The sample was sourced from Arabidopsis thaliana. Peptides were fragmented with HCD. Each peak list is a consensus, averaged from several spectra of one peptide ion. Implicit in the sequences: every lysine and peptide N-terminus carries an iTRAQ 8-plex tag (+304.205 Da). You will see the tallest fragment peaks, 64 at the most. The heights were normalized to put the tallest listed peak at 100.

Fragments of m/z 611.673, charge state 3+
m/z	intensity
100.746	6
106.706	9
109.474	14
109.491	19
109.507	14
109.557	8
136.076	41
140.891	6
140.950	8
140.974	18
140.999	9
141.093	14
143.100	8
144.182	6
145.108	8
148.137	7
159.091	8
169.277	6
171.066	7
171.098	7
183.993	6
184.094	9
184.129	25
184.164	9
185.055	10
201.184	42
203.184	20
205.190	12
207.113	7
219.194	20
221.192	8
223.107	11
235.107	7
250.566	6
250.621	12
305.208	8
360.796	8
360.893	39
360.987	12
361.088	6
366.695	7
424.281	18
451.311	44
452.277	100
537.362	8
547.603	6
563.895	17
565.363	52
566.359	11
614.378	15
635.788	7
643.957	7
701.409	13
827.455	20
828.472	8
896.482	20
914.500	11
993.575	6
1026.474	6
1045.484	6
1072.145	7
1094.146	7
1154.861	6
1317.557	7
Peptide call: FIFDSAFSYK
Match confidence: 0.99
Elemental formula: C75[13C]14H129N17[15N]2O22
Explained intensity: 41%
Bonds covered: 7 of 9
Order not fixed by the main ion series: F3-D4, A6-F7
Fragment assignments: imm Y 136.076; intact tag 305.208; a1 424.281; y1 451.311; b1 452.277; a2 537.362; b2 565.363; b2 13C 566.359; y2 614.378; y3 701.409; b4 827.455; b4 13C 828.472; b5-H2O 896.482; b5 914.500